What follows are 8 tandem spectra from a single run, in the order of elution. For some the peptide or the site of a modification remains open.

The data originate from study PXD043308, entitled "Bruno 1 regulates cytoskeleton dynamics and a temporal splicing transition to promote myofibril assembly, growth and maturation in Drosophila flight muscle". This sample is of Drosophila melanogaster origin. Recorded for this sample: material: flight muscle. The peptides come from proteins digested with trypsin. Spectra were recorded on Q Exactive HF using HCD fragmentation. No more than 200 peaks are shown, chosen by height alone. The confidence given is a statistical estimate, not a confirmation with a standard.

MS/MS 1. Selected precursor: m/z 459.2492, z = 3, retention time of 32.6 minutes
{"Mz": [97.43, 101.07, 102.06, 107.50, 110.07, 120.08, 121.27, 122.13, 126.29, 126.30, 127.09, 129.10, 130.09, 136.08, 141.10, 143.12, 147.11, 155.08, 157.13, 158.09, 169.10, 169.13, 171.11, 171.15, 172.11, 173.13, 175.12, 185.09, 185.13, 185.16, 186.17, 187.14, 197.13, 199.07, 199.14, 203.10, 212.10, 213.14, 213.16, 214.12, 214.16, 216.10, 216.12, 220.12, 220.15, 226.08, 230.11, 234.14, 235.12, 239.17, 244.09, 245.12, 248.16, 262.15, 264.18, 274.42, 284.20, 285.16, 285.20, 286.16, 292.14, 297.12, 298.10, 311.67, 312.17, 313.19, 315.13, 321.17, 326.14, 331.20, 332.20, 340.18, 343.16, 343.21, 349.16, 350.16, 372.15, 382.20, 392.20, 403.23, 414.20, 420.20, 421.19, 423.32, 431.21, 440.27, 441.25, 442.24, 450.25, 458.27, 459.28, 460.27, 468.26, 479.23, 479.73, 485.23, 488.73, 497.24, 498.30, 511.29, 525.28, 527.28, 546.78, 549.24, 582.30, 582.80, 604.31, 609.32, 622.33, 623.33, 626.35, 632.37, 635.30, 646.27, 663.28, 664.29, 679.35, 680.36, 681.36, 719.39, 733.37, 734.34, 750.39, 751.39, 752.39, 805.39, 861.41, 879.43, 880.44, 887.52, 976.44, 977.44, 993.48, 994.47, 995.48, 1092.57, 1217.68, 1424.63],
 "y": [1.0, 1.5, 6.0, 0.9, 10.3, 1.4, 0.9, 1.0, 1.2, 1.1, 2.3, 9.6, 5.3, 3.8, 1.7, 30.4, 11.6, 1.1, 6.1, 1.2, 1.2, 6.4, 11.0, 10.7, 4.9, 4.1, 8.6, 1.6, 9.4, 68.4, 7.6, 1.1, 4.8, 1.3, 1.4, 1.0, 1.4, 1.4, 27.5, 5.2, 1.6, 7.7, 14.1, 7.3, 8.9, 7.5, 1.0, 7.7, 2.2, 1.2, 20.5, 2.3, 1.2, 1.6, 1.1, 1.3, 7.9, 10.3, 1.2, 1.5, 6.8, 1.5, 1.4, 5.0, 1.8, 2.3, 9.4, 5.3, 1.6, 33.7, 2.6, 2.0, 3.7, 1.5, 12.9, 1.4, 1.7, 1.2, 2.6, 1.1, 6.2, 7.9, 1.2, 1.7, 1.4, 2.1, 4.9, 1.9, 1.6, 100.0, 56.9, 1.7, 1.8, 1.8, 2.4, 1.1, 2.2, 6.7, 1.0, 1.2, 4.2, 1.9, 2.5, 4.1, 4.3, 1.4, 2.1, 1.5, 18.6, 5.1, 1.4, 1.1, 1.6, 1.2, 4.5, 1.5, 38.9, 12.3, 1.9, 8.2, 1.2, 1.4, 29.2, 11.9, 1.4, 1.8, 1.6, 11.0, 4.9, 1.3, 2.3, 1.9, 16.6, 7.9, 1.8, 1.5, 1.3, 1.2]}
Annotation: [(102.06, "imm E"), (110.07, "imm H"), (127.09, "internal-GP-CO"), (129.10, "y1-H2O"), (130.09, "y1-NH3"), (143.12, "internal-AV-CO"), (147.11, "y1"), (155.08, "internal-GP"), (157.13, "internal-LA-CO"), (171.11, "internal-AV"), (185.09, "internal-PS"), (185.13, "internal-LA"), (185.16, "a2"), (186.17, "a2 iso1"), (212.10, "internal-GPG"), (213.16, "b2"), (214.12, "internal-VN"), (214.16, "b2 iso1"), (216.10, "internal-NE-CO"), (226.08, "internal-NE-H2O"), (234.14, "y2"), (235.12, "internal-HP"), (244.09, "internal-NE"), (284.20, "b3"), (285.16, "internal-AVN"), (285.20, "b3 iso1"), (286.16, "internal-AVN iso1"), (292.14, "internal-PGH"), (297.12, "internal-NEA-H2O"), (311.67, "y6++"), (312.17, "y6++ iso1"), (313.19, "y3-H2O"), (315.13, "internal-NEA"), (331.20, "y3"), (332.20, "y3 iso1"), (340.18, "y7++"), (343.16, "internal-VNE"), (349.16, "internal-GPGH"), (350.16, "internal-GPGH iso1"), (372.15, "internal-NEAG"), (414.20, "internal-AVNE"), (431.21, "y9-H2O++"), (450.25, "y4-H2O"), (468.26, "y4"), (488.73, "y10-NH3++"), (497.24, "y10++"), (525.28, "y5"), (546.78, "y11++"), (582.30, "y12++"), (582.80, "y12++ iso1"), (609.32, "b6-NH3"), (622.33, "y6"), (623.33, "y6 iso1"), (626.35, "b6"), (679.35, "y7"), (680.36, "y7 iso1"), (681.36, "y7 iso2"), (750.39, "y8"), (751.39, "y8 iso1"), (752.39, "y8 iso2"), (861.41, "y9-H2O"), (879.43, "y9"), (880.44, "y9 iso1"), (976.44, "y10-NH3"), (977.44, "y10-NH3 iso1"), (993.48, "y10"), (994.47, "y10 iso1"), (995.48, "y10 iso2")]
Best hit: VLAVNEAGPGHPSK
Reliability: confident, 99%

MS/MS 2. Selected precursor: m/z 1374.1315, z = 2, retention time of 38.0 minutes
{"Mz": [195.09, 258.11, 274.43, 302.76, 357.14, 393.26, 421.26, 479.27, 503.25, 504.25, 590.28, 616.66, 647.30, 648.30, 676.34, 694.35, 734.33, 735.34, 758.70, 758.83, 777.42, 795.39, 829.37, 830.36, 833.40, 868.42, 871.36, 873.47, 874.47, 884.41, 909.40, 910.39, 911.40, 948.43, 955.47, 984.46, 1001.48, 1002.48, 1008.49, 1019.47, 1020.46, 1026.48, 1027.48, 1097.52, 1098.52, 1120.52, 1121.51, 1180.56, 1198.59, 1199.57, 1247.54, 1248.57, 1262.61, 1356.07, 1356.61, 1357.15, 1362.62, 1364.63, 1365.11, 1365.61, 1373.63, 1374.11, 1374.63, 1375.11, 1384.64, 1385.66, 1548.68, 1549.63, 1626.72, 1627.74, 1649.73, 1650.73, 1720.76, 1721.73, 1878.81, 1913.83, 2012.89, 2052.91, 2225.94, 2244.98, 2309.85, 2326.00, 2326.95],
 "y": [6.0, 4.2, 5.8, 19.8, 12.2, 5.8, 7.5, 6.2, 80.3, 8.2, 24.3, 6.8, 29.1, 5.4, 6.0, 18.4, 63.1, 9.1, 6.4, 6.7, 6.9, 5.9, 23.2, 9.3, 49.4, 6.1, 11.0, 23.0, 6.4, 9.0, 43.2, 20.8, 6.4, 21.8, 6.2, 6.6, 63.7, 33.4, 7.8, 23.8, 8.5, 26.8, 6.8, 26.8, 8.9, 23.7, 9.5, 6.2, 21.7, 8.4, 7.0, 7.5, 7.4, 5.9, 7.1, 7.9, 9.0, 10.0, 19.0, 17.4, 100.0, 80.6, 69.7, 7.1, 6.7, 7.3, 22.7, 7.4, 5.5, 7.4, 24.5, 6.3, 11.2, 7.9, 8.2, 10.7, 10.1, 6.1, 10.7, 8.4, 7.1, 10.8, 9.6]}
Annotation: [(195.09, "internal-GH"), (357.14, "internal-PSGD"), (393.26, "a4"), (421.26, "b4"), (503.25, "y5"), (504.25, "y5 iso1"), (590.28, "y6"), (647.30, "y7"), (648.30, "y7 iso1"), (676.34, "b7-H2O"), (694.35, "b7"), (734.33, "y8"), (735.34, "y8 iso1"), (833.40, "y9"), (868.42, "b9"), (948.43, "y10"), (955.47, "b10"), (1008.49, "b11-H2O"), (1019.47, "y11"), (1026.48, "b11"), (1027.48, "b11 iso1"), (1097.52, "b12"), (1098.52, "b12 iso1"), (1120.52, "y12"), (1180.56, "b13-H2O"), (1198.59, "b13"), (1248.57, "y13"), (1362.62, "y14"), (1364.63, "precursor-H2O++"), (1365.11, "precursor-NH3++"), (1365.61, "precursor-NH3++ iso1"), (1373.63, "precursor++"), (1384.64, "b15"), (1548.68, "y16"), (1626.72, "b17"), (1649.73, "y17"), (1650.73, "y17 iso1"), (1720.76, "y18"), (1878.81, "y20"), (1913.83, "b20"), (2012.89, "b21"), (2052.91, "y22"), (2326.00, "y25")]
Best hit: LLGHGSESSSAATGENQTADVSGSPSGDK at M+1
Reliability: confident, 99%

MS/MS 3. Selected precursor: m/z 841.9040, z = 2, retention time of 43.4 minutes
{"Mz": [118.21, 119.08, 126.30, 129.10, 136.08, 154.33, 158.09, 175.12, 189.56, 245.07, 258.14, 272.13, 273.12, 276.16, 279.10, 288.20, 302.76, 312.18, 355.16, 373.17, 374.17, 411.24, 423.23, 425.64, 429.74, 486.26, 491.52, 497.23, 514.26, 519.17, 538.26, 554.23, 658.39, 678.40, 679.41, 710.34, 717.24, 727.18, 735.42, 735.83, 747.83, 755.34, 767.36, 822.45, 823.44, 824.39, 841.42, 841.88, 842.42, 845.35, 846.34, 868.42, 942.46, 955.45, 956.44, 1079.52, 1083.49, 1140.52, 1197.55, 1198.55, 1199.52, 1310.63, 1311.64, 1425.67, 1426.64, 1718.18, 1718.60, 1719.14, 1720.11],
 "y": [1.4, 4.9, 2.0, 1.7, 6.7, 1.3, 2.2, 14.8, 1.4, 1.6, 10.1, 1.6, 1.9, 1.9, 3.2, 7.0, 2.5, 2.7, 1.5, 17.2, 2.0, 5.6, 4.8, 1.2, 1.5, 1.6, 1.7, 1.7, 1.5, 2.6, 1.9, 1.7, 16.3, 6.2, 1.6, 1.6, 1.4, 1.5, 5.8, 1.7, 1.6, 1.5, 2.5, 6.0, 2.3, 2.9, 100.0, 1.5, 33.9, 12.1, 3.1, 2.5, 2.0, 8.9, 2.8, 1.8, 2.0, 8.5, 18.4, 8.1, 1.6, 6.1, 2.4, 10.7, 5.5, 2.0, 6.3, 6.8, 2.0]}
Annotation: [(158.09, "y1-NH3"), (175.12, "y1"), (258.14, "b2"), (273.12, "internal-GQS"), (276.16, "y2"), (355.16, "b3-H2O"), (373.17, "b3"), (374.17, "b3 iso1"), (423.23, "y3"), (486.26, "b4"), (538.26, "y4"), (710.34, "b7-H2O"), (767.36, "y6"), (868.42, "y7"), (955.45, "y8"), (956.44, "y8 iso1"), (1083.49, "y9"), (1140.52, "y10"), (1197.55, "y11"), (1198.55, "y11 iso1"), (1310.63, "y12"), (1311.64, "y12 iso1"), (1425.67, "y13")]
Best hit: TK(+27.99)DLGGQSTTQDFTR
Reliability: likely, 80%
Close rivals: (+27.99)-TKDLGGQSTTQDFTR (unlikely, 5%)

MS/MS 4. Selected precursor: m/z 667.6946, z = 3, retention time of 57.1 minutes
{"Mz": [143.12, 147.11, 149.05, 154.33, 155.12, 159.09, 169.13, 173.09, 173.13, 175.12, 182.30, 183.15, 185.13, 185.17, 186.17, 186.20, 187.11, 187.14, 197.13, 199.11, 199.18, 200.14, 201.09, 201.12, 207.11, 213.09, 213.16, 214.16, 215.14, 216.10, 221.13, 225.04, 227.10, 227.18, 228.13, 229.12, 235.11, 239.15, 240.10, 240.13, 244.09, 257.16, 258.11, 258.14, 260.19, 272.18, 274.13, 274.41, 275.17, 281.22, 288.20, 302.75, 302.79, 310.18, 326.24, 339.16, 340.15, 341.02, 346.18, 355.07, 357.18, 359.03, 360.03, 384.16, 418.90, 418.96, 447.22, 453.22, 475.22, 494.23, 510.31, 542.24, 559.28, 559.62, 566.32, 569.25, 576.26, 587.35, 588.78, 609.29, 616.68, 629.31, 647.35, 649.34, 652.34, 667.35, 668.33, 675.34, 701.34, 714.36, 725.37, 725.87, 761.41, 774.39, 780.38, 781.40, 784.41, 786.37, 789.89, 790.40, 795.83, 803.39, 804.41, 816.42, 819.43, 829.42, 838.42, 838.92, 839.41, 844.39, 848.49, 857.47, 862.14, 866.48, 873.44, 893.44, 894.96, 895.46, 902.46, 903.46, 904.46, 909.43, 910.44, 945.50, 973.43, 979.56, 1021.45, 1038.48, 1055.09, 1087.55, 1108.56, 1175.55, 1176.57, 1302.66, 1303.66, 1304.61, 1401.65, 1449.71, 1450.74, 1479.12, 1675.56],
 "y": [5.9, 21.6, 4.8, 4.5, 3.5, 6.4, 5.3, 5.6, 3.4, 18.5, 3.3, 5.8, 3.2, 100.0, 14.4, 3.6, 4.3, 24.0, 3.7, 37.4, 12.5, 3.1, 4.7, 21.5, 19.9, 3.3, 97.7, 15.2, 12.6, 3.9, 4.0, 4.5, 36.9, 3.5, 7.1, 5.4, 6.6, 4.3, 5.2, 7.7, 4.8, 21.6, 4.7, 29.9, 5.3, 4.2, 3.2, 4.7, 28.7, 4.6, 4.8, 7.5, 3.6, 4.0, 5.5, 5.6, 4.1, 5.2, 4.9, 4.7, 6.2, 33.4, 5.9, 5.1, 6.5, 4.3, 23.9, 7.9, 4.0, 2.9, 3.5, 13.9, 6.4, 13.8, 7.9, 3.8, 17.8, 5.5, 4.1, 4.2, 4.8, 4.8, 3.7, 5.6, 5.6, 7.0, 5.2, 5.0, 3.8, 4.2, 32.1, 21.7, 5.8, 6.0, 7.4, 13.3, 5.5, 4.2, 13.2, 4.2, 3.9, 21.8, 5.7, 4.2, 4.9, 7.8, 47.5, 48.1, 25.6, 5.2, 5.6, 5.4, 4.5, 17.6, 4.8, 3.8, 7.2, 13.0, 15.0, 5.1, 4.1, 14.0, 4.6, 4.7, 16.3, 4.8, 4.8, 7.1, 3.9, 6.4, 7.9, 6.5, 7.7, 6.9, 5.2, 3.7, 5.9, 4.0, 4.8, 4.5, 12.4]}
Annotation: [(147.11, "y1"), (185.17, "a2"), (186.17, "a2 iso1"), (199.11, "internal-PE-CO"), (199.18, "internal-LL-CO"), (213.16, "b2"), (214.16, "b2 iso1"), (216.10, "internal-GGT"), (227.10, "internal-PE"), (227.18, "internal-LL"), (228.13, "internal-NL"), (244.09, "internal-DQ"), (257.16, "y2-H2O"), (258.14, "y2-NH3"), (275.17, "y2"), (326.24, "b3"), (339.16, "internal-NLE-H2O"), (357.18, "internal-NLE"), (447.22, "y4"), (559.28, "y15+++"), (576.26, "y5"), (725.37, "y13++"), (725.87, "y13++ iso1"), (786.37, "y7-NH3"), (789.89, "y14++"), (790.40, "y14++ iso1"), (803.39, "y7"), (829.42, "y15-H2O++"), (838.42, "y15++"), (838.92, "y15++ iso1"), (839.41, "y15++ iso2"), (894.96, "y16++"), (895.46, "y16++ iso1"), (902.46, "y8"), (903.46, "y8 iso1"), (1302.66, "y12"), (1303.66, "y12 iso1")]
Best hit: VLLPEFGGTK(+57.02)VNLEGDQK
Reliability: likely, 70%

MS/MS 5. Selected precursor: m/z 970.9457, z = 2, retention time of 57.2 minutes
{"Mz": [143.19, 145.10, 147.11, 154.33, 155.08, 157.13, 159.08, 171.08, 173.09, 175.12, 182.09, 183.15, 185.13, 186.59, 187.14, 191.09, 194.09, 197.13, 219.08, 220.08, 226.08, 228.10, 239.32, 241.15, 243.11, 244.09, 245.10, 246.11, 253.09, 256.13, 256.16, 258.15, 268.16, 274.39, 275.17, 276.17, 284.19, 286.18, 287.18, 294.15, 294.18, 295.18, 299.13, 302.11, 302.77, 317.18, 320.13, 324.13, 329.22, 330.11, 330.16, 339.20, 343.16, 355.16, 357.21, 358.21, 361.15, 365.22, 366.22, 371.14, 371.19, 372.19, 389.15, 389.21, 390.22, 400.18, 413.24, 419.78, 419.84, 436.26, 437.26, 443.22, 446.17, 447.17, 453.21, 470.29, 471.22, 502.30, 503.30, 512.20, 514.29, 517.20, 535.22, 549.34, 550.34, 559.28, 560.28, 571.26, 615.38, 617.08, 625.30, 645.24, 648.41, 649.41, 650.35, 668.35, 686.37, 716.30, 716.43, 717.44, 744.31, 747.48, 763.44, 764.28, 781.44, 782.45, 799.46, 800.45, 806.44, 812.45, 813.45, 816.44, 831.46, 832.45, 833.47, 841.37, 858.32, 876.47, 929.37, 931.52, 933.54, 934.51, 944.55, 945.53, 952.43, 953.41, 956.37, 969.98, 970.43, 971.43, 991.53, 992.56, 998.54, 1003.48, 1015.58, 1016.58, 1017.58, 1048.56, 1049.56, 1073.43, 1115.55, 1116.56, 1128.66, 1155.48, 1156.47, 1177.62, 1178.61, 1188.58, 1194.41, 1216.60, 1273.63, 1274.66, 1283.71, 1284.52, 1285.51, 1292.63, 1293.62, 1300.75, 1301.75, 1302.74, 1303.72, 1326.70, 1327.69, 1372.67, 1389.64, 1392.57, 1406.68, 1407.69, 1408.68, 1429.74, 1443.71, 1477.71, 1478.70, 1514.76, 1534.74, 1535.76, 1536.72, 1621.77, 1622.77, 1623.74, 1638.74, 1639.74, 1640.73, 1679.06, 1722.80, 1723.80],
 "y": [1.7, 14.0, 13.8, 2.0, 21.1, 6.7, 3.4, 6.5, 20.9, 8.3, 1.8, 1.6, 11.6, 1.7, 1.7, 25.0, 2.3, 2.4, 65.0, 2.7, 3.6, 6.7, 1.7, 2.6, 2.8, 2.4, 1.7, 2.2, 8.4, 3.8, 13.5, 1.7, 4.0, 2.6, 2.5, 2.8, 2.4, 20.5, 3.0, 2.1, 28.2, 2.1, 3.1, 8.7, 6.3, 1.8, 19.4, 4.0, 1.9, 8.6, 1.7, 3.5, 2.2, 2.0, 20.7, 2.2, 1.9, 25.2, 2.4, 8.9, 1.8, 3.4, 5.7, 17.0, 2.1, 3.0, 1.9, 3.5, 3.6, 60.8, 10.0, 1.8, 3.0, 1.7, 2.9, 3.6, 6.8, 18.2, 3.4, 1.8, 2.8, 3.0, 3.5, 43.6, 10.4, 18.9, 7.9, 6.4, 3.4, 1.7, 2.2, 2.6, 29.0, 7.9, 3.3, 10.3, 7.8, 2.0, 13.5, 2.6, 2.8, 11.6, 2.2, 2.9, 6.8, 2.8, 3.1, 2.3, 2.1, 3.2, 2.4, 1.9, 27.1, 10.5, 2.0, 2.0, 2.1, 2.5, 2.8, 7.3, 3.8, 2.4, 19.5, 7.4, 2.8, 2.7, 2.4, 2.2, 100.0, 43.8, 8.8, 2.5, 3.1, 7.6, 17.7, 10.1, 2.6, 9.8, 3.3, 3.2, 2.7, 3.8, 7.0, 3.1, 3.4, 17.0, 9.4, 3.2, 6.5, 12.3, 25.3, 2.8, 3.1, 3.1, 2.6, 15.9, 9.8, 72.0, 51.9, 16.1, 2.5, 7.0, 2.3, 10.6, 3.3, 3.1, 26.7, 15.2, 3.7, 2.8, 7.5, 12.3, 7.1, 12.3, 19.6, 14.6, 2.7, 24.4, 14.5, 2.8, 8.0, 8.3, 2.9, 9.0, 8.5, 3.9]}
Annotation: [(145.10, "internal-AT-CO"), (147.11, "y1"), (155.08, "b2-CH4SO"), (157.13, "internal-IA-CO"), (173.09, "internal-AT"), (185.13, "internal-IA"), (191.09, "a2"), (219.08, "b2"), (220.08, "b2 iso1"), (228.10, "internal-TSG-H2O"), (243.11, "internal-GAN"), (246.11, "internal-TSG"), (256.13, "b3-CH4SO"), (256.16, "internal-IAA"), (276.17, "y2-H2O"), (294.18, "y2"), (295.18, "y2 iso1"), (302.11, "b3-H2O"), (320.13, "b3"), (343.16, "b4-CH4SO"), (365.22, "y3"), (366.22, "y3 iso1"), (389.15, "b4-H2O"), (436.26, "y4"), (446.17, "b5-H2O"), (447.17, "b5-H2O iso1"), (471.22, "b6-CH4SO"), (517.20, "b6-H2O"), (535.22, "b6"), (549.34, "y5"), (550.34, "y5 iso1"), (648.41, "y6"), (649.41, "y6 iso1"), (747.48, "y7"), (764.28, "b8"), (933.54, "y8"), (1048.56, "y9"), (1049.56, "y9 iso1"), (1177.62, "y10"), (1194.41, "b11"), (1292.63, "y11"), (1389.64, "y12-NH3"), (1392.57, "b13"), (1406.68, "y12"), (1477.71, "y13"), (1478.70, "y13 iso1"), (1534.74, "y14"), (1535.76, "y14 iso1"), (1621.77, "y15"), (1622.77, "y15 iso1"), (1722.80, "y16"), (1723.80, "y16 iso1")]
Best hit: M(+15.99)ATSGANDEDE(+57.02)VVIAAFK
Reliability: probable, 85%
Close rivals: M(+15.99)ATSGANDE(+57.02)DEVVIAAFK (unlikely, 5%)

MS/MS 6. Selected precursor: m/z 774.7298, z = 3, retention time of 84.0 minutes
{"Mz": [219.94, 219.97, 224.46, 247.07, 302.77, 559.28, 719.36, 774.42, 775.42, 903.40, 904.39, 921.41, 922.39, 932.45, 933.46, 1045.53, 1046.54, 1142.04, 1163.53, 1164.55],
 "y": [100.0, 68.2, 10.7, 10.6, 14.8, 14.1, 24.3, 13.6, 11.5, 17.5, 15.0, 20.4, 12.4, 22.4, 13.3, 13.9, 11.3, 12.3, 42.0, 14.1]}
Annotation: [(719.36, "y7"), (903.40, "b8-H2O"), (921.41, "b8"), (932.45, "y9"), (933.46, "y9 iso1"), (1045.53, "y19-NH3++"), (1163.53, "b10")]
Best hit: DVHSYFATLEILNVTVEDAGK at M+1
Reliability: possible, 60%

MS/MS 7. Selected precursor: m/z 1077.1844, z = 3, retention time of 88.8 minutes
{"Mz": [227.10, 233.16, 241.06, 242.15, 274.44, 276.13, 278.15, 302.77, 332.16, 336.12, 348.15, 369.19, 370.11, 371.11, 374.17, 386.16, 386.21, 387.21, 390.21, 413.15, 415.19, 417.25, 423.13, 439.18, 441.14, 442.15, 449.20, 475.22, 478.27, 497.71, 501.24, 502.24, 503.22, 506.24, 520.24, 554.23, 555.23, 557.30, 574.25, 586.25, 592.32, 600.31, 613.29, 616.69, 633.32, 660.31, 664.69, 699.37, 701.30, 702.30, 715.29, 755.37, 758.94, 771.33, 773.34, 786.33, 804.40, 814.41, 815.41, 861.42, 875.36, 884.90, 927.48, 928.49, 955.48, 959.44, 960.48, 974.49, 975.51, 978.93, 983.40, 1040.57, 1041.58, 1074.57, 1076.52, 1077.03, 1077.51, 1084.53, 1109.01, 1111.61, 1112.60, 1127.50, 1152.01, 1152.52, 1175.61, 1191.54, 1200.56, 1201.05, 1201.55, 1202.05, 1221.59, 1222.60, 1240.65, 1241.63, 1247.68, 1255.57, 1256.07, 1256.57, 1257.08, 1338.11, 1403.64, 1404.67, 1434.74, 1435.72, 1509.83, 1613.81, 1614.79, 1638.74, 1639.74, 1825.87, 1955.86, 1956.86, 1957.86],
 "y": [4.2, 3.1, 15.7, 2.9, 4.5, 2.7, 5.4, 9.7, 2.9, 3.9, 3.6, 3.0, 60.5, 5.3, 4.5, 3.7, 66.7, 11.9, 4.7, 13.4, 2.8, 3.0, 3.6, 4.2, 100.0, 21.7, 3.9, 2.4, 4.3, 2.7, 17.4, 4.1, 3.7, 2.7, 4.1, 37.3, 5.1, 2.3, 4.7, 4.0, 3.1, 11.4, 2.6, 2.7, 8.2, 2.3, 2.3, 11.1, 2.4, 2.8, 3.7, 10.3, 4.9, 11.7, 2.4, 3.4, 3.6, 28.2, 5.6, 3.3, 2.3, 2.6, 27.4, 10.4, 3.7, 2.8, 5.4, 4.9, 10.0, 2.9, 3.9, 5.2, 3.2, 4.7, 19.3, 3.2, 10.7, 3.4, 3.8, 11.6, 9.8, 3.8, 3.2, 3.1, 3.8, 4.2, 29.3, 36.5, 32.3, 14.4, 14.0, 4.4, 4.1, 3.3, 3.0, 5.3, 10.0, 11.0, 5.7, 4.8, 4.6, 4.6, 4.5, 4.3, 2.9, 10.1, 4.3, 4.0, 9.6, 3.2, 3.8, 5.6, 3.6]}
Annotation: [(242.15, "b3"), (336.12, "internal-GYD"), (348.15, "internal-FEA"), (369.19, "y3-NH3"), (374.17, "internal-PEF"), (386.21, "y3"), (387.21, "y3 iso1"), (439.18, "internal-PDPE"), (449.20, "internal-LGYD"), (501.24, "y4"), (502.24, "b5-H2O"), (520.24, "b5"), (574.25, "internal-PEFEA"), (586.25, "internal-PMVEE"), (600.31, "y5"), (633.32, "b6"), (699.37, "y6"), (715.29, "internal-PDPEFE"), (814.41, "y7"), (815.41, "y7 iso1"), (861.42, "b8"), (927.48, "y8"), (928.49, "y8 iso1"), (960.48, "b9"), (1040.57, "y9"), (1041.58, "y9 iso1"), (1111.61, "y10"), (1112.60, "y10 iso1"), (1200.56, "b11-H2O"), (1240.65, "y11"), (1403.64, "b13"), (1613.81, "y14"), (1825.87, "y16")]
Best hit: ALGYDLPMVEEGQPDPEFEAILDVVDPNR at M+1
Reliability: confident, 98%

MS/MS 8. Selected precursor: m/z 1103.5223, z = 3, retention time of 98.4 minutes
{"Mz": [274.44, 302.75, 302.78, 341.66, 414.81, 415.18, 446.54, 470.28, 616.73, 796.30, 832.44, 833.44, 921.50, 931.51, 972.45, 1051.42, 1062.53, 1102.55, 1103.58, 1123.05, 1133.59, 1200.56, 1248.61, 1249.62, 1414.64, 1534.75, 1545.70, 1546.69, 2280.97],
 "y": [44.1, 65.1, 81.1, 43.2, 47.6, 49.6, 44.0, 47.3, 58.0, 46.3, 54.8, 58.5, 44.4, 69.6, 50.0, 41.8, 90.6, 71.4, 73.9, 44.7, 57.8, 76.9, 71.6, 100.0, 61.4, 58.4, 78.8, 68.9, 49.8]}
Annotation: [(415.18, "internal-GEID"), (832.44, "y8"), (833.44, "y8 iso1"), (931.51, "y9"), (972.45, "b9"), (1062.53, "y10"), (1133.59, "y11"), (1200.56, "b11"), (1248.61, "y12"), (1414.64, "b13"), (1545.70, "b14")]
Best hit: FHTVDSVGEIDVDMIDADVDAMVTEAEAALK at M+2
Reliability: probable, 90%